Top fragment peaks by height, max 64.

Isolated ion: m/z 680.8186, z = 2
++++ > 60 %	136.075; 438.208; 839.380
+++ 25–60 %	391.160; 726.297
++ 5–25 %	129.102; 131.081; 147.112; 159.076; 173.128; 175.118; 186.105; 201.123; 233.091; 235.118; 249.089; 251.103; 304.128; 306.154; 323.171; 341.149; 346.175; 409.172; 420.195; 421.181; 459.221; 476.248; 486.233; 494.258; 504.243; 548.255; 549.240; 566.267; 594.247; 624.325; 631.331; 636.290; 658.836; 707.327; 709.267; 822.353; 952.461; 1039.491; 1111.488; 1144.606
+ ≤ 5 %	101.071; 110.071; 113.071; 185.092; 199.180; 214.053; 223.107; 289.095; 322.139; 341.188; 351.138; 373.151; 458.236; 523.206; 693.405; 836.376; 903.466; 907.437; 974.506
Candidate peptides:
1) GTYSIIC[+57.0215]QPHAN: very high, 99%
Modified residues: carbamidomethylation on C7 | Formula: C58H89N17O19S | Calculated mass: 1359.6241 Da | Mass error: -1.1 ppm | Matched intensity: 72% | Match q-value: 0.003 | Neutral mass: 1359.623 Da | Termini: one end was not made by the enzyme | Residues the ladder does not order: G1-T2, P9-N12
Ion assignments:
| m/z | ion |
|---|---|
| 136.075 | Imm-Y |
| 438.208 | y4 |
| 839.380 | y7 |
| 726.297 | y6 |
| 391.160 | b4-H2O |
| 304.128 | b3-H2O |
| 235.118 | PH internal |
| 1039.491 | y9 |
| 952.461 | y8 |
| 504.243 | b5-H2O |
| 409.172 | b4 |
| 159.076 | b2 |
| 420.195 | y7 2+ |
| 251.103 | YS internal |
| 566.267 | y5 |
| 549.240 | y5-NH3 |
| 306.154 | PHA internal |
| 709.267 | y6-NH3 |
| 421.181 | y4-NH3 |
| 822.353 | y7-NH3 |
| 233.091 | YS-H2O internal |
| 131.081 | a2 |
| 201.123 | SI internal |
| 173.128 | SI-CO internal |
| 223.107 | YS-CO internal |
| 523.206 | C[+57.0215]QPH internal |
| 322.139 | b3 |
| 289.095 | C[+57.0215]Q internal |
| 101.071 | Imm-Q |
| 110.071 | Imm-H |

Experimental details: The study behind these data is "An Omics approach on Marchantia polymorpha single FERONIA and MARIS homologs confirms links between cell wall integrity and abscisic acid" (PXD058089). The sample comes from Marchantia polymorpha. Enzyme used for proteolysis: trypsin. For these measurements the instrument was Q Exactive Plus and fragmentation was done by HCD.